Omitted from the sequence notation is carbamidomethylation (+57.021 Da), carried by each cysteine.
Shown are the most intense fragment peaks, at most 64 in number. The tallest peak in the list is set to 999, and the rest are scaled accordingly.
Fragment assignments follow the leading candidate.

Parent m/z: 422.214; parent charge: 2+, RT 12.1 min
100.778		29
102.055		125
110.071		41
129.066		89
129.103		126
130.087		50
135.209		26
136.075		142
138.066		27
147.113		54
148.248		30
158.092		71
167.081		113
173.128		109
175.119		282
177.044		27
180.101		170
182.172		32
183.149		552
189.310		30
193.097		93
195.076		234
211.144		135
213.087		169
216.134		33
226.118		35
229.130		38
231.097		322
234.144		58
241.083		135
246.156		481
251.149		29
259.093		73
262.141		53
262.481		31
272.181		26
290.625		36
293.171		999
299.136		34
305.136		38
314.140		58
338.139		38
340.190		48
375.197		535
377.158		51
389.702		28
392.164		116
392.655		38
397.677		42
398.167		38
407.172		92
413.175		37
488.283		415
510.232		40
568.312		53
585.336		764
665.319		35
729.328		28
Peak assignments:
  293.171 y5^2
  585.336 y5
  183.149 PI-CO internal
  375.197 y3
  246.156 y2
  488.283 y4
  231.097 a2
  175.119 y1
  211.144 PI internal
  241.083 b2-H2O
  102.055 a1
  259.093 b2
  158.092 y1-NH3
  568.312 y5-NH3
  229.130 y2-NH3
  338.139 b3-H2O
Likeliest peptide: EEPIEAR
Probability correct: 0.98
Modified residues: none | Molecular formula: C35H58N10O14 | Calculated monoisotopic mass: 842.4134 Da | Intensity explained: 66% | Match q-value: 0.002 | Taxon: Salmo salar | Observed mass: 842.413 Da

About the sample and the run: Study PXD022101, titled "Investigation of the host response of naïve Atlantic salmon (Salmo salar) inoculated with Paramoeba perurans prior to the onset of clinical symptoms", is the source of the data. Organism of origin: Salmo salar. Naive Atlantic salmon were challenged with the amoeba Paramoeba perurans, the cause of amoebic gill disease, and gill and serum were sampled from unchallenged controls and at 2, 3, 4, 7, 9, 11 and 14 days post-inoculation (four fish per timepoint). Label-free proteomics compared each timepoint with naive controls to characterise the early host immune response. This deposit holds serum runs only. Sample conditions: material: blood serum. The digesting enzyme was trypsin. Note that the data were acquired on Q Exactive with HCD fragmentation.